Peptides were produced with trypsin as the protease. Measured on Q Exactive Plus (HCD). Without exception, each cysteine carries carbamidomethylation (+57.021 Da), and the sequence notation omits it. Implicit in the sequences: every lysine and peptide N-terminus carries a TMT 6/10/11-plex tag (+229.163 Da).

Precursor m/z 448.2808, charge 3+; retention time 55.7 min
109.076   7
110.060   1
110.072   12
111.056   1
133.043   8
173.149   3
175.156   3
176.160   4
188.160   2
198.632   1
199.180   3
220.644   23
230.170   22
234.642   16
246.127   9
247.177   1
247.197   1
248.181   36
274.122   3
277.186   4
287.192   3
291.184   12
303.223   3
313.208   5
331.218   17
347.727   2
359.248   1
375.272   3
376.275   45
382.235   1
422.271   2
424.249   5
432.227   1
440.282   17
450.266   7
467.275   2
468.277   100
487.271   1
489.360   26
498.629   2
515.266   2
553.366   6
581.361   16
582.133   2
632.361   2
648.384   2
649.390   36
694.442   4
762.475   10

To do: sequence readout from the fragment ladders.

The 3+ precursor ion, m/z 448.2808, has neutral mass 1341.821 Da.

The y series is read from the C-terminus and starts from water plus a proton (19.018):
y1 376.275: +357.257 = K(+229.16)
y2 489.360: +113.085 = L/I
y3 649.390: +160.030 = C(+57.02)
y4 762.475: +113.085 = L/I
From the final y ion to the full peptide (MH+): 580.35 = a stretch of undetermined residues

The b series goes from the N-terminus, and its starting value is a proton (1.007):
b1 331.218: +330.211 = T with the terminal +229.16
b2 468.277: +137.059 = H
b3 581.361: +113.084 = L/I
b4 694.442: +113.081 = L/I
From: last b ion; to: whole peptide (MH+ - H2O); difference: 630.38 = a stretch of undetermined residues

The peptide assignment is THILCIK, for which the calculated mass is 1341.821 Da. Note that the steps do not separate L from I.

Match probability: 99%
Interpreted peaks: 110.072 H immonium, 133.043 C(cam) immonium, 230.170 intact tag, 234.642 b2++, 246.127 int LC-CO, 274.122 int LC, 291.184 b3++, 303.223 a1, 331.218 b1, 347.727 b4++, 359.248 y1-NH3, 376.275 y1, 440.282 a2, 450.266 b2-H2O, 468.277 b2, 489.360 y2, 553.366 a3, 581.361 b3, 632.361 y3-NH3, 649.390 y3, 694.442 b4, 762.475 y4